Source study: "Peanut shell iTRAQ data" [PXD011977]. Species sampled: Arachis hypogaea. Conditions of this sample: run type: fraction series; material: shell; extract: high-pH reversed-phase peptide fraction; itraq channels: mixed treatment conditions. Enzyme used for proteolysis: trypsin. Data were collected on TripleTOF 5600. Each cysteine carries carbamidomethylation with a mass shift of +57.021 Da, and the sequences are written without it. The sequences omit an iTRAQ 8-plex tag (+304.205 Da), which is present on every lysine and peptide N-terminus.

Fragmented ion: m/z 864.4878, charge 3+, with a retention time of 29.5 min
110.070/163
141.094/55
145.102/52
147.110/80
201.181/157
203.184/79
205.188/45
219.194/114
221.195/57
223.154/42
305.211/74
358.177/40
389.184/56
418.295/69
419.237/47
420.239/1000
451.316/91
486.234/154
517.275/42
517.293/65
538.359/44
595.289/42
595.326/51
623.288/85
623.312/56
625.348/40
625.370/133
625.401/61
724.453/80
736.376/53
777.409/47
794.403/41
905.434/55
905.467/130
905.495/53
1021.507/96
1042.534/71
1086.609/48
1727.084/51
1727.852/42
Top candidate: DPPYQHIGIDVNTLVSSK
How sure: 99%
PTMs: only the fixed ones
Mass error: +7.7 ppm
Intensity explained: 61%
Bond coverage: 9 of 17
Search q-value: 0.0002
Residues the ladder does not order: P3-Y4, I7-L14
Identified fragments:
110.070/163 imm. H
141.094/55 ?
145.102/52 ?
147.110/80 ?
201.181/157 ?
203.184/79 ?
205.188/45 ?
219.194/114 ?
221.195/57 ?
223.154/42 ?
305.211/74 intact tag
358.177/40 int(PPY)
389.184/56 int(PYQ)
418.295/69 ?
419.237/47 ?
420.239/1000 b1
451.316/91 y1
486.234/154 int(PPYQ)
517.275/42 ?
517.293/65 b2
538.359/44 y2
595.289/42 ?
595.326/51 ?
623.288/85 ?
623.312/56 ?
625.348/40 y9-NH3++
625.370/133 y3
625.401/61 ?
724.453/80 y4
736.376/53 int(PPYQHI)
777.409/47 b4
794.403/41 ?
905.434/55 ?
905.467/130 b5
905.495/53 ?
1021.507/96 ?
1042.534/71 b6
1086.609/48 y17++
1727.084/51 ?
1727.852/42 ?